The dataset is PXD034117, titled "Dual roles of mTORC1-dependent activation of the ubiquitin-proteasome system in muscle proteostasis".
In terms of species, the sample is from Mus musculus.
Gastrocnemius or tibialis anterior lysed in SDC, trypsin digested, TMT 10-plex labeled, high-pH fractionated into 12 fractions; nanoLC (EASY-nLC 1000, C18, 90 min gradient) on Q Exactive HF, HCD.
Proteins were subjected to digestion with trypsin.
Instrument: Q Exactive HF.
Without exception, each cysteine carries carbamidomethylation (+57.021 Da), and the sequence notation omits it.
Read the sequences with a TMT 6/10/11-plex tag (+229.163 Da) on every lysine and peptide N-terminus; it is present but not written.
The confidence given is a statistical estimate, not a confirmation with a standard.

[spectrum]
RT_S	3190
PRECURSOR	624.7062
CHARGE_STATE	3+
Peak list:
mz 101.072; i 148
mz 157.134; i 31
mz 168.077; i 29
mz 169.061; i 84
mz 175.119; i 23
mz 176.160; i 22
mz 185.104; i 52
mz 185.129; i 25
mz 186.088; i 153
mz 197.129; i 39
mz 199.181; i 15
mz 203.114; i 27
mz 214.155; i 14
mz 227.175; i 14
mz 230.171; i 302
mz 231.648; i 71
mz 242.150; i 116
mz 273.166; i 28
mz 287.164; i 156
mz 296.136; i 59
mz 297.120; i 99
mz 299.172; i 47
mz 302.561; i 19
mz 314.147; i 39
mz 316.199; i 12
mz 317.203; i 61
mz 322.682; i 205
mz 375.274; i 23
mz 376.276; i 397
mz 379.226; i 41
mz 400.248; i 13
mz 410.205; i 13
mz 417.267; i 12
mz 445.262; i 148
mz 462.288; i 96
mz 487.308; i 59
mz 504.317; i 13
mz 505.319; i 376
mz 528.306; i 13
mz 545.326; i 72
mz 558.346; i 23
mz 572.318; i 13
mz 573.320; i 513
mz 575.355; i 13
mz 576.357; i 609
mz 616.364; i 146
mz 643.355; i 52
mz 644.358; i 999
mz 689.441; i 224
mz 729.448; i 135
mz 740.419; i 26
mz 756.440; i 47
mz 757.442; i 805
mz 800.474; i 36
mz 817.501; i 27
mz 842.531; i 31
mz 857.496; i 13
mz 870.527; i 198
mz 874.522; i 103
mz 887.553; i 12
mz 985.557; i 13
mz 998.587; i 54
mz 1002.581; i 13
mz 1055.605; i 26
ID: SQQALLQGQLAEK
Probability correct: 99%
Modified residues: only the fixed ones
Elemental formula: C76[13C]8H144N20[15N]2O25
Calculated mass: 1871.0882 Da
Share of listed intensity explained: 83%
Bonds covered: 12 of 12
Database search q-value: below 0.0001
Protein match: General vesicular transport factor p115 (Uso1, Q9Z1Z0)
Taxon: Mus musculus
Explained peaks: 101.072: imm(Q), 157.134: internal AL-CO, 185.129: internal AL, 186.088: internal QG, 199.181: internal LL-CO, 214.155: internal LQ-CO, 227.175: internal LL, 230.171: whole tag, 242.150: internal LQ, 299.172: internal LQG, 314.147: internal QGQ, 317.203: b1, 376.276: y1, 400.248: y5-H2O++, 417.267: a2, 445.262: b2, 487.308: y2-H2O, 505.319: y2, 545.326: a3, 558.346: y3-H2O, 573.320: b3, 576.357: y3, 616.364: a4, 644.358: b4, 689.441: y4, 729.448: a5, 740.419: b5-NH3, 757.442: b5, 800.474: y5-NH3, 817.501: y5, 842.531: a6, 857.496: y6-NH3, 870.527: b6, 874.522: y6, 985.557: y7-NH3, 998.587: b7, 1002.581: y7, 1055.605: b8